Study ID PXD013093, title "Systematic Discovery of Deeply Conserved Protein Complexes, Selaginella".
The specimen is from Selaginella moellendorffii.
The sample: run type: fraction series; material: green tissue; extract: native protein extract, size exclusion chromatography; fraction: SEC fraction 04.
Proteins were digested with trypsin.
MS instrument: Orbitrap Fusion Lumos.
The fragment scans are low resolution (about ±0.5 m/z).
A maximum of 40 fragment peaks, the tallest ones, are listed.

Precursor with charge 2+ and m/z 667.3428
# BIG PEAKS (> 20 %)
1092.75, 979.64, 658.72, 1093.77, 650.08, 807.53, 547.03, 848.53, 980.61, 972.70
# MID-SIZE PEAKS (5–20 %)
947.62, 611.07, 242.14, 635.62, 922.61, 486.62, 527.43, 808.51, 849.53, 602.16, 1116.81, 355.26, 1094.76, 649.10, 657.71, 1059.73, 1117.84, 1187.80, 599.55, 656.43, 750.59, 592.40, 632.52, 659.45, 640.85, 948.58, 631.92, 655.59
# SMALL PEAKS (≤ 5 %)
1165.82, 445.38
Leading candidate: IQLGDGSAM(ox)QVAK
Chance of being right: 99%
Precursor error: +0.2 ppm
Share of listed intensity explained: 67%
Precursor neutral mass: 1332.671 Da
Fragment assignments: {"242.14": "b2", "355.26": "b3", "445.38": "y4", "527.43": "b5", "547.03": "y11++", "592.40": "y5", "602.16": "y12-H2O++", "611.07": "y12++", "658.72": "precursor-H2O++", "750.59": "y7", "807.53": "y8", "808.51": "y8 13C", "922.61": "y9", "979.64": "y10", "980.61": "y10 13C", "1092.75": "y11", "1093.77": "y11 13C", "1116.81": "b11", "1117.84": "b11 13C", "1187.80": "b12"}